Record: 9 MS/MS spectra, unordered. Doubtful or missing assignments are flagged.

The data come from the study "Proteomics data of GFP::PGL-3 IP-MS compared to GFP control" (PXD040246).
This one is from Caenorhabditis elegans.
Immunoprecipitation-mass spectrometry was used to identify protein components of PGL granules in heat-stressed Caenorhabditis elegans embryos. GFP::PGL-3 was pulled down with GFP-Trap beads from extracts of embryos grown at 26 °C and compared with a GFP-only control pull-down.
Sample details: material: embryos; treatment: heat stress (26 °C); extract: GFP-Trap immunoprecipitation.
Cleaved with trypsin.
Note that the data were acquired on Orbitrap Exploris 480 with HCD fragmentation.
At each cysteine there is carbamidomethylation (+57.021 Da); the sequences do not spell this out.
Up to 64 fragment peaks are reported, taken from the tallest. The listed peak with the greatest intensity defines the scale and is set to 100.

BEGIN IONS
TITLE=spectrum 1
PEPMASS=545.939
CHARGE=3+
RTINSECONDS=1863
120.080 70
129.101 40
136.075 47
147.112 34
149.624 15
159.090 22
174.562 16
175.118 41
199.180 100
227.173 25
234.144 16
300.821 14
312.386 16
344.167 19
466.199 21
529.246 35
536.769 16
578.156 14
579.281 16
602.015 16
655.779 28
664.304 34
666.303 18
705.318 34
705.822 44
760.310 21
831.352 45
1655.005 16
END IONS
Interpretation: LIVDHNIADYM[Oxidation]TSK
Probability correct: 90%
Intensity explained: 55%
From protein: Pre-mRNA-splicing factor 8 homolog (prp-8, P34369)
Annotated peaks:
* 129.101 = y1-H2O
* 136.075 = imm Y
* 147.112 = y1
* 199.180 = a2
* 227.173 = b2
* 234.144 = y2
* 466.199 = int. VDHN
* 655.779 = y11++
* 705.318 = y12++
* 705.822 = y12++ isotope
* 760.310 = y6
* 831.352 = y7

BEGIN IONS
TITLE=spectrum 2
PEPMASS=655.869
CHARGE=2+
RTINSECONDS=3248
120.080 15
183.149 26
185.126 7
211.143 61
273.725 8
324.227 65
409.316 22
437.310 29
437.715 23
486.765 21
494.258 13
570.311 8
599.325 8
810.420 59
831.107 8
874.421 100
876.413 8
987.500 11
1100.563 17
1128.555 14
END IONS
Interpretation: IPLLPGPFGM[Oxidation]PR
Probability correct: 90%
Intensity explained: 83%
From protein: PCI domain-containing protein (pqn-39, Q20576)
Annotated peaks:
* 120.080 = imm F
* 183.149 = a2
* 211.143 = b2
* 324.227 = b3
* 409.316 = a4
* 437.310 = b4
* 437.715 = y8++
* 494.258 = y9++
* 599.325 = y11++
* 810.420 = y8-CH4SO
* 874.421 = y8
* 987.500 = y9

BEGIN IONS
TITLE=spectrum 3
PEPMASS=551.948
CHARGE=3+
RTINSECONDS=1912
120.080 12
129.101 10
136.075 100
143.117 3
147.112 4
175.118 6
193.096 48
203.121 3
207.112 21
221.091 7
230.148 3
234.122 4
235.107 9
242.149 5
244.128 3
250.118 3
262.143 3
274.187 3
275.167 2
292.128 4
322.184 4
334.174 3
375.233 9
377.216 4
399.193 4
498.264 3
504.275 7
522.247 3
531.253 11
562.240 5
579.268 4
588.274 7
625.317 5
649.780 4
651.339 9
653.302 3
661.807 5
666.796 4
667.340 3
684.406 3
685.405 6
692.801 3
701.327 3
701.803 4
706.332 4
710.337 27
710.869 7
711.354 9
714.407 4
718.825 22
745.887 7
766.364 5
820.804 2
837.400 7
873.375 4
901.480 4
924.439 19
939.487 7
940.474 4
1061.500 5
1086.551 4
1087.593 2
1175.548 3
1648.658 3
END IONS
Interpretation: YAGLYFTKPDVHDK
Probability correct: 99%
Intensity explained: 46%
From protein: DNA polymerase delta catalytic subunit (F10C2.4, P90829)
Annotated peaks:
* 120.080 = imm F
* 129.101 = y1-H2O
* 136.075 = imm Y
* 147.112 = y1
* 207.112 = a2
* 230.148 = int. TK
* 235.107 = b2
* 242.149 = int. AGL
* 244.128 = y2-H2O
* 262.143 = y2
* 292.128 = b3
* 334.174 = int. GLY
* 377.216 = int. FTK
* 399.193 = y3
* 498.264 = y4
* 625.317 = y10++
* 710.337 = y6
* 745.887 = y13++
* 939.487 = y8
* 1086.551 = y9

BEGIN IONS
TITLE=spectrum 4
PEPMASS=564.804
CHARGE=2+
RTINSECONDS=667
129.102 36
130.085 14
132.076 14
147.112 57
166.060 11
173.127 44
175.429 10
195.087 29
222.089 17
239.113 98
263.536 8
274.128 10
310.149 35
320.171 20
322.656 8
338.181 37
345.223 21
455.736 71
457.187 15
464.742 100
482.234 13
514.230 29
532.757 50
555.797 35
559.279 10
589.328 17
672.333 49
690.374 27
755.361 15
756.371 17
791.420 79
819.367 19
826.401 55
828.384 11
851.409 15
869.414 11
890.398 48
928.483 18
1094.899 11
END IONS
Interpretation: SLHTTAGNSIK
Probability correct: 99%
Intensity explained: 57%
From protein: Helicase SKI2W (skih-2, Q19103)
Annotated peaks:
* 129.102 = y1-H2O
* 130.085 = y1-NH3
* 147.112 = y1
* 173.127 = a2
* 239.113 = int. HT
* 320.171 = b3-H2O
* 338.181 = b3
* 455.736 = y9-H2O++
* 464.742 = y9++
* 555.797 = precursor-H2O++
* 589.328 = y6
* 690.374 = y7
* 791.420 = y8
* 851.409 = b9-H2O
* 869.414 = b9
* 928.483 = y9

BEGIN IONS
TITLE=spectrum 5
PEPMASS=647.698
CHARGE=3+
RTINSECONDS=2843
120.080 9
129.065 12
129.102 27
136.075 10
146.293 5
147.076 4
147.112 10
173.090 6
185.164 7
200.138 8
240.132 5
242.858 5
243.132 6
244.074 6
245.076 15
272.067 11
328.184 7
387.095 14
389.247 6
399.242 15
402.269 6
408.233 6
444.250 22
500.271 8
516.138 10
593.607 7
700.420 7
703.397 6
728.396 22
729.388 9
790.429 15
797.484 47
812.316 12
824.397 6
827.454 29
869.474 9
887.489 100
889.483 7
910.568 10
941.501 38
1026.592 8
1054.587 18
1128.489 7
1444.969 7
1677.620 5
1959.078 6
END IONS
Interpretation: DRLETIVNLPSSQVLTR
Probability correct: 90%
Intensity explained: 45%
From protein: Phosphatidylinositol 3-kinase catalytic subunit type 3 (vps-34, Q9TXI7)
Annotated peaks:
* 243.132 = int. LE
* 389.247 = y3
* 444.250 = y8++
* 703.397 = y6
* 728.396 = b6
* 790.429 = y7
* 827.454 = b7
* 869.474 = y8-H2O
* 887.489 = y8
* 941.501 = b8
* 1026.592 = a9
* 1054.587 = b9

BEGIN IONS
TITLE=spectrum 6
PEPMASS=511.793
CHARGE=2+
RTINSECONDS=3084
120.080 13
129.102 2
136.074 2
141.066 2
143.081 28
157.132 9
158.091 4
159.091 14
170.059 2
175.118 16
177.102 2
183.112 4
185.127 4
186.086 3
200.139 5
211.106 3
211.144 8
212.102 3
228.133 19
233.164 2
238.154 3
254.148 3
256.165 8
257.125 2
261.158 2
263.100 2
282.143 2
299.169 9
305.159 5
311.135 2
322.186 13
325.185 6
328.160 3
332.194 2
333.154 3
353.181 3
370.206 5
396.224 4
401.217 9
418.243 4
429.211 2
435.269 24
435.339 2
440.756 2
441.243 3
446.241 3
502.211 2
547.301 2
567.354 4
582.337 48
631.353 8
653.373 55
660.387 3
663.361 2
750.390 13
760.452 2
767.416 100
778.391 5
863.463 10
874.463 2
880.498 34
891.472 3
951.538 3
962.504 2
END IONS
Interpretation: AALNAFLFR
Probability correct: 99%
Intensity explained: 78%
From protein: ATPase family AAA domain-containing protein 3 (atad-3, Q20748)
Annotated peaks:
* 120.080 = imm F
* 143.081 = b2
* 157.132 = int. AL-CO
* 158.091 = y1-NH3
* 175.118 = y1
* 185.127 = int. AL
* 186.086 = int. NA
* 200.139 = int. LN-CO
* 228.133 = int. LN
* 233.164 = int. FL-CO
* 238.154 = b3-H2O
* 256.165 = b3
* 261.158 = int. FL
* 299.169 = int. ALN
* 305.159 = y2-NH3
* 322.186 = y2
* 332.194 = int. AFL
* 333.154 = int. NAF
* 353.181 = b4-NH3
* 370.206 = b4
* 418.243 = y3-NH3
* 435.269 = y3
* 440.756 = y7++
* 441.243 = b5
* 446.241 = int. LNAF
* 582.337 = y4
* 653.373 = y5
* 750.390 = y6-NH3
* 767.416 = y6
* 880.498 = y7
* 951.538 = y8

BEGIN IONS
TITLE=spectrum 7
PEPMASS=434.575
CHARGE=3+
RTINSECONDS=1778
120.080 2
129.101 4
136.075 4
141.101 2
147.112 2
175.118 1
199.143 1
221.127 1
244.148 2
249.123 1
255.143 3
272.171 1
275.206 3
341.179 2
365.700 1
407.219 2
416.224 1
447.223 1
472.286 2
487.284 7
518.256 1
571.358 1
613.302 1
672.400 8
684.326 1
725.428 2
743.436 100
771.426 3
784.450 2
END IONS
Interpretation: APTFTPSLPDKK
Probability correct: 90%
Intensity explained: 16%
From protein: Lysine-specific histone demethylase 1 (spr-5, Q9XWP6)
Annotated peaks:
* 120.080 = imm F
* 129.101 = y1-H2O
* 141.101 = a2
* 147.112 = y1
* 244.148 = y4++
* 275.206 = y2
* 487.284 = y4
* 518.256 = b5
* 684.326 = b7-H2O
* 784.450 = y7

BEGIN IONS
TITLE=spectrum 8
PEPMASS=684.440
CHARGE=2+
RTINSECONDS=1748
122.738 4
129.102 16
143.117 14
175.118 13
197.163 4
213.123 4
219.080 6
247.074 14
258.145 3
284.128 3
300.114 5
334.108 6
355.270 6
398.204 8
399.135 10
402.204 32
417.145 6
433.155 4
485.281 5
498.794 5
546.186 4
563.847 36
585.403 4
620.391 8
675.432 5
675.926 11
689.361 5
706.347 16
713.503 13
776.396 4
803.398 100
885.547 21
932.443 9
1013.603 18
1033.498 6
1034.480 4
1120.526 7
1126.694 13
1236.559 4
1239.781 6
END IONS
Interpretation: KLLQGDKVVVLR
Probability correct: 99%
Intensity explained: 34%
From protein: Large ribosomal subunit protein uL13 (rpl-13A, Q27389)
Annotated peaks:
* 175.118 = y1
* 355.270 = b3
* 498.794 = y9-NH3++
* 563.847 = y10++
* 585.403 = y5
* 620.391 = y11++
* 675.432 = precursor-H2O++
* 675.926 = precursor-NH3++
* 713.503 = y6
* 885.547 = y8
* 1013.603 = y9
* 1126.694 = y10
* 1239.781 = y11

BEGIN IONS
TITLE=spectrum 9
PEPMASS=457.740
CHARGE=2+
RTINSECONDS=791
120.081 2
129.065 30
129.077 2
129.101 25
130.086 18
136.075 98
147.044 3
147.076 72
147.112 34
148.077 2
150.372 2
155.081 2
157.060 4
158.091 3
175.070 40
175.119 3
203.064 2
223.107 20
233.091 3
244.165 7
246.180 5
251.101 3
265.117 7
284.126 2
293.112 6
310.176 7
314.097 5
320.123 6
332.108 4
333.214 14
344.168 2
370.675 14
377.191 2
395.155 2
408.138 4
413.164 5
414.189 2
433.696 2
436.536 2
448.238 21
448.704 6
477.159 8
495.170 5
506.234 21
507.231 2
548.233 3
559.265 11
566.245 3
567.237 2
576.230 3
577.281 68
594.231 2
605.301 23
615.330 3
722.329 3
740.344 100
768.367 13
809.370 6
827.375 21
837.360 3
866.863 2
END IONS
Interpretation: RGYEVYK
Probability correct: 80%
Annotated peaks:
* 129.101 = y1-H2O
* 130.086 = y1-NH3
* 136.075 = imm Y
* 147.112 = y1
* 310.176 = y2
* 377.191 = b3
* 506.234 = b4
* 605.301 = b5
* 768.367 = b6